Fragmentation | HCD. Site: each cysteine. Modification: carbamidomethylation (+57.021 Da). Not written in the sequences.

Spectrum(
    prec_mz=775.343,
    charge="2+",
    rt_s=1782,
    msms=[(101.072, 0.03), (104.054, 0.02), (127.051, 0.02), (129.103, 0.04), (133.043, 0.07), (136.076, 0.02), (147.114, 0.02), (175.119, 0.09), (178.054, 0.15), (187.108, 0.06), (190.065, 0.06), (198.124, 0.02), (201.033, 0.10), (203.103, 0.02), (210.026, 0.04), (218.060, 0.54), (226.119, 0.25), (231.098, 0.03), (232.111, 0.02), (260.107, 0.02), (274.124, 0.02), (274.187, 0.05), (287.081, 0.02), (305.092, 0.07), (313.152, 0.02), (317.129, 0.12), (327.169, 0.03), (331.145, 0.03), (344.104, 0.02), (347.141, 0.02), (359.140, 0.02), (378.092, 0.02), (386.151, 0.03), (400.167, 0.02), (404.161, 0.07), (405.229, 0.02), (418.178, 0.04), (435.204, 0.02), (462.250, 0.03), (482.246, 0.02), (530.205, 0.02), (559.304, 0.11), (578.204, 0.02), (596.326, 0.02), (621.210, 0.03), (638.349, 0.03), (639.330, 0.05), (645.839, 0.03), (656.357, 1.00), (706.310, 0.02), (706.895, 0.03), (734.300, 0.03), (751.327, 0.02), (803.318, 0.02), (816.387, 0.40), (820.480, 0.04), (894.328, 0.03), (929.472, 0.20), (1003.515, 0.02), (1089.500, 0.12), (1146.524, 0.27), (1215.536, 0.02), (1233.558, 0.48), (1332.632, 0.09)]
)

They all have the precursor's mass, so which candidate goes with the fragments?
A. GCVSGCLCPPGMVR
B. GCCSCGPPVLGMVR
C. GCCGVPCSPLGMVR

Candidate A. How many b and y ions match? 18 for A, 7 for B and 7 for C.

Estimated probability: 99%
Assigned peaks: 175.119 y1, 274.187 y2, 405.229 y3, 462.250 y4, 559.304 y5, 656.357 y6, 816.387 y7, 929.472 y8, 1089.500 y9, 1146.524 y10, 1233.558 y11, 1332.632 y12, 218.060 b2, 317.129 b3, 404.161 b4, 621.210 b6, 734.300 b7, 894.328 b8, 639.330 y6-NH3, 1215.536 y11-H2O, 386.151 b4-H2O, 190.065 a2, 187.108 int VS, 232.111 int CV-CO, 260.107 int CV, 274.124 int CL, 287.081 int SGC-H2O, 305.092 int SGC, 331.145 int GCL, 347.141 int CVS, 418.178 int SGCL, 482.246 int PPGMV, 104.054 immonium M, 133.043 immonium C(cam)